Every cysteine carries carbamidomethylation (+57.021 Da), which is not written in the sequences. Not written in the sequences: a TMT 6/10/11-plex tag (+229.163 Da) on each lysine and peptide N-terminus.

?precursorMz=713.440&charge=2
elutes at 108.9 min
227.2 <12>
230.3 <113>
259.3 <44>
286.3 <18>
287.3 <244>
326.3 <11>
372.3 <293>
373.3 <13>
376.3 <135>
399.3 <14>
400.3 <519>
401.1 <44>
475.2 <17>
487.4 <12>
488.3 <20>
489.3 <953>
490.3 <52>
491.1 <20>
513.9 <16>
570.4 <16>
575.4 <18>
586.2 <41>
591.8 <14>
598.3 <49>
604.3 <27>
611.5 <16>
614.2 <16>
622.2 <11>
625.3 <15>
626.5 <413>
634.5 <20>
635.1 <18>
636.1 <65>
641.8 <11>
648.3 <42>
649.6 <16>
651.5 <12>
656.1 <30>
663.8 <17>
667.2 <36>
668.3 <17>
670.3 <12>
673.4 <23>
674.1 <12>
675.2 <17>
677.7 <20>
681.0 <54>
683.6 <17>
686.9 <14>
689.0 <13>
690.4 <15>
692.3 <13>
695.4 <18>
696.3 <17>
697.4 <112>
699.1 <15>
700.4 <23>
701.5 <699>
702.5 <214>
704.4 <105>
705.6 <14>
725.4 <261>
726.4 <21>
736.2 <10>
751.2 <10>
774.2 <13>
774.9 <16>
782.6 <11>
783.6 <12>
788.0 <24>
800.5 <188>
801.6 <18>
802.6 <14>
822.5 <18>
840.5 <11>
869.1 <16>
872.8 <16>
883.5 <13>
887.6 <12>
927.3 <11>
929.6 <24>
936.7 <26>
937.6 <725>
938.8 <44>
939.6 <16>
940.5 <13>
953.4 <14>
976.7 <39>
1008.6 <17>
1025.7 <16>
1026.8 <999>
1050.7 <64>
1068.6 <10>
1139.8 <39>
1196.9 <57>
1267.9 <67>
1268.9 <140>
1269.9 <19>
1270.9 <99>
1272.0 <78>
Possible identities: {"GLPEVPDLK": "almost certain"}
PTMs: only the fixed ones
Molecular formula: C60[13C]8H114N12[15N]2O18
Share of listed intensity explained: 75%
Bonds covered: 7 of 8
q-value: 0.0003
Protein match: Dynein-1-alpha heavy chain (PAPYR_6141, A0ABQ8UIC2)
Position in protein: 602-610
Neutral mass: 1424.865 Da
Marked peaks:
  259.3 a1
  287.3 b1
  372.3 a2
  376.3 y1
  400.3 b2
  489.3 y2
  490.3 y2 isotope
  626.5 b4
  701.5 y4
  702.5 y4 isotope
  704.4 p-H2O++
  725.4 b5
  726.4 b5 isotope
  800.5 y5
  801.6 y5 isotope
  929.6 y6
  937.6 b7
  938.8 b7 isotope
  1026.8 y7
  1050.7 b8
  1139.8 y8

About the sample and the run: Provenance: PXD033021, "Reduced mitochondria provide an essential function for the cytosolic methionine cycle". organism=Paratrimastix pyriformis. The sample was digested using trypsin. Instrument = Orbitrap Fusion; fragmentation = CID. Low-resolution MS/MS; allow 0.5 m/z on fragment masses.